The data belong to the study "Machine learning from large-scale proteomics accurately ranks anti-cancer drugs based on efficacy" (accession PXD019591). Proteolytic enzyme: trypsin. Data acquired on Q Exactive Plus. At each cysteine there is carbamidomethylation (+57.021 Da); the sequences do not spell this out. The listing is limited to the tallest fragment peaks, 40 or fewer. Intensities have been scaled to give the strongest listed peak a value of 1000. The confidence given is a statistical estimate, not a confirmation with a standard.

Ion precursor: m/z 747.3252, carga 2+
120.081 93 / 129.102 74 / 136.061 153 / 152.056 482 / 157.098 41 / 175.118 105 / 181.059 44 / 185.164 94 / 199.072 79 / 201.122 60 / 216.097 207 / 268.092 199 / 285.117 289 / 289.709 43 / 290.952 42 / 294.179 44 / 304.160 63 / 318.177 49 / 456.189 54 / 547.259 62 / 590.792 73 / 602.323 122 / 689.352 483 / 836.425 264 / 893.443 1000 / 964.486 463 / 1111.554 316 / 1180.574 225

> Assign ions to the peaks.
175.118: y1 +R
304.160: y2 +E
602.323: y5 +GLQ
689.352: y6 +S
836.425: y7 +F
893.443: y8 +G
964.486: y9 +A
1111.554: y10 +F
216.097: b2 +SQ
1180.574: y11-H3PO4
590.792: y11-H3PO4++
199.072: b2-NH3
285.117: b3-H3PO4
120.081: immonium F

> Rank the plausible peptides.
SQS(+79.97)FAGFSGLQER
Confidence: near certain, 99%
Alternative assignments: none close